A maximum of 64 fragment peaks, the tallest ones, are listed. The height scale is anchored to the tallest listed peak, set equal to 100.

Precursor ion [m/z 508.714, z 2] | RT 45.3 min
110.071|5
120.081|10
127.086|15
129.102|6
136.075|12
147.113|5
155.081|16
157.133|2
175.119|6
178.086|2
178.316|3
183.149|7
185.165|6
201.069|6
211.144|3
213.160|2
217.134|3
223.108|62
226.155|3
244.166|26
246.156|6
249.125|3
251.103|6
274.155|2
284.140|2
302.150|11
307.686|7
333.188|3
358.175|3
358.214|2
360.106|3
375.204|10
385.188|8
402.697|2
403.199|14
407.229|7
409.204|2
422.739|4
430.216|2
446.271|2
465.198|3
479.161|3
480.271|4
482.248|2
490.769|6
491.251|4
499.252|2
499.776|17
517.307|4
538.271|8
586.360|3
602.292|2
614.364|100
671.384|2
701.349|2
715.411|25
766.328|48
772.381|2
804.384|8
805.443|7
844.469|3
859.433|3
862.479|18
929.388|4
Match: SYC[+125.0477]MYPK
Reliability: 99%
Mods: N-ethylmaleimide on C3
Theoretical neutral mass: 1015.4143 Da
Backbone bonds with an ion: 6 of 6
Precursor neutral mass: 1015.413 Da
Identified fragments: {"y1": 147.113, "y2": 244.166, "y3": 407.229, "y4": 538.271, "y5": 766.328, "y6": 929.388, "y6++": 465.198, "b2": 251.103, "b3": 479.161, "y1-H2O": 129.102, "y2-H2O": 226.155, "a2": 223.108, "Y immonium": 136.075}

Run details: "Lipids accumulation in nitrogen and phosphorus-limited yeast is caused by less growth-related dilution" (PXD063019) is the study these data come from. The study's record names Yarrowia lipolytica and Rhodotorula toruloides. Experimental condition: strain: IFO0880; material: cells; method: label-free data-dependent acquisition, Orbitrap Fusion Lumos. Protein digestion was performed with trypsin. Method used for fragmentation: HCD.